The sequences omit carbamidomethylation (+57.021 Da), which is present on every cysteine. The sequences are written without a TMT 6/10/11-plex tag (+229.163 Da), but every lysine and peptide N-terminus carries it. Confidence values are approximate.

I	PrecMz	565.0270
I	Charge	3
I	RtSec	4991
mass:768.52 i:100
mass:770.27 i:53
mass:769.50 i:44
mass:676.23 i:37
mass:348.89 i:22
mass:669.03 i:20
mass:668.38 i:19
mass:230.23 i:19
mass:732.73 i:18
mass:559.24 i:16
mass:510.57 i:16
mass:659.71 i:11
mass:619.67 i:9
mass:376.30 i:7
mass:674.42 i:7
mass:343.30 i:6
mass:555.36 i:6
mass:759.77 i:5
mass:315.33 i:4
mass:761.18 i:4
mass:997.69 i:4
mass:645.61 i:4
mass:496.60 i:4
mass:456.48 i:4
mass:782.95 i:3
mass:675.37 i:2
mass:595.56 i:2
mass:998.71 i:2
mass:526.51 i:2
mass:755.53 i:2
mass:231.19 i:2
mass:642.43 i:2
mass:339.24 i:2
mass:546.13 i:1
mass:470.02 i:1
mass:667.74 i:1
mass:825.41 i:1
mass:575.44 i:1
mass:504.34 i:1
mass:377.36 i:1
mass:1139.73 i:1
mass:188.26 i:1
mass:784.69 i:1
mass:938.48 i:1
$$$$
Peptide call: ILVSLIEVAQK with a sodium ion in place of a proton (+21.982 Da) (unlocalised)
ID confidence: 90%
Precursor neutral mass: 1692.059 Da
Fragment assignments: {"676.23": "y_10 2+", "559.24": "prec-H2O 3+", "510.57": "b_7 2+", "659.71": "b_10 2+", "619.67": "y_9 2+", "376.30": "y_1", "674.42": "y_4", "343.30": "b_1", "555.36": "b_3", "315.33": "a_1", "456.48": "b_2", "675.37": "y_4 isotope", "595.56": "b_9 2+", "526.51": "y_7 2+", "755.53": "b_5", "642.43": "b_4", "504.34": "y_2", "377.36": "y_1 isotope"}

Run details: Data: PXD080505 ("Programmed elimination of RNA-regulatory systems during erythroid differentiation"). The study covers Homo sapiens and Mus musculus. Digestion protease: trypsin. Fragmentation method: CID. Fragment m/z values are accurate only to about 0.5.